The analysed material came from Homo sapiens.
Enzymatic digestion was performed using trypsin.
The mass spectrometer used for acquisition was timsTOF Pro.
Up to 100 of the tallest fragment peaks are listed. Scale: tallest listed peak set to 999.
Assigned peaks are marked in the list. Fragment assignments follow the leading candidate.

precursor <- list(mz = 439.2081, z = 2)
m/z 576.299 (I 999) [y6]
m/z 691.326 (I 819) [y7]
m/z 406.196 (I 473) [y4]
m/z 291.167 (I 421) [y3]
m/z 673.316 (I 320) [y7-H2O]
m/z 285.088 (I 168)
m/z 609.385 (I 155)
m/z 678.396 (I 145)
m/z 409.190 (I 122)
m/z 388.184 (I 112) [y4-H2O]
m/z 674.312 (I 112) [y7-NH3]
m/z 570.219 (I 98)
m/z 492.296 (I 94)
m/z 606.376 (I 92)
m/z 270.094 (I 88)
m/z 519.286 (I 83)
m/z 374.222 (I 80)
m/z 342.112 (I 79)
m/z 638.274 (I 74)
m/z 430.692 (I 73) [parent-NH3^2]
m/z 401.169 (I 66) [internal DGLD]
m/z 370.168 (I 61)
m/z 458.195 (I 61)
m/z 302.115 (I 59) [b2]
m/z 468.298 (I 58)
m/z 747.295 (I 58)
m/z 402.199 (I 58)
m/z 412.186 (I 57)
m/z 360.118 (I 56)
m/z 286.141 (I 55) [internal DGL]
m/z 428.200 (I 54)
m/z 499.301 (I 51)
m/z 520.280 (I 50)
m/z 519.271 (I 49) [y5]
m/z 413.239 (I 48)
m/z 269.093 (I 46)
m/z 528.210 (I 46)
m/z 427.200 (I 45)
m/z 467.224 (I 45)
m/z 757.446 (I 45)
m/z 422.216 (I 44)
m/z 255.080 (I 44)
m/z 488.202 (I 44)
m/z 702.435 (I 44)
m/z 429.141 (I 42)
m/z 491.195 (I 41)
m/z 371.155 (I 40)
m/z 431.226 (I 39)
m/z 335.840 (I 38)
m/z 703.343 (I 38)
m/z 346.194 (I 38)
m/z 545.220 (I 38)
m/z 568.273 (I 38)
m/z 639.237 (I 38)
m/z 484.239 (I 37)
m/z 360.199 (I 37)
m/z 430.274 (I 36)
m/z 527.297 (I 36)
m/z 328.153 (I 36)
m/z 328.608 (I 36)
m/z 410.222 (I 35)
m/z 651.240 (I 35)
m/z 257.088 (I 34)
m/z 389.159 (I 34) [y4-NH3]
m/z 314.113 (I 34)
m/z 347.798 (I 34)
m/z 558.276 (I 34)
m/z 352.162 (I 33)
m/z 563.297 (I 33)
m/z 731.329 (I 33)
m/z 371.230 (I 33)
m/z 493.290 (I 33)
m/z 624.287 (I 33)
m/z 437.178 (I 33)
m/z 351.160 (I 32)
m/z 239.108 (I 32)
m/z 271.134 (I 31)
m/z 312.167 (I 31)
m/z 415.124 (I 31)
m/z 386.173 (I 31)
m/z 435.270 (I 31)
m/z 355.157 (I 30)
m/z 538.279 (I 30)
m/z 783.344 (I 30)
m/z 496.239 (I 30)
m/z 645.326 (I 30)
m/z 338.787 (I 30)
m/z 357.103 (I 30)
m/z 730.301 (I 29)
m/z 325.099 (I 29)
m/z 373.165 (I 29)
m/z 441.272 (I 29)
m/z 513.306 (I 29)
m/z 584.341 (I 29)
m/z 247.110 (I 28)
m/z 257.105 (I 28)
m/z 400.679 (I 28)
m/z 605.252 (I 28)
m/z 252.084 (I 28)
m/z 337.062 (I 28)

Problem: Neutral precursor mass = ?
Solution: In daltons, 876.402, from (m/z − 1.00728) × 2.

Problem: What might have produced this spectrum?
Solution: WDGLDSGK
Confidence: very high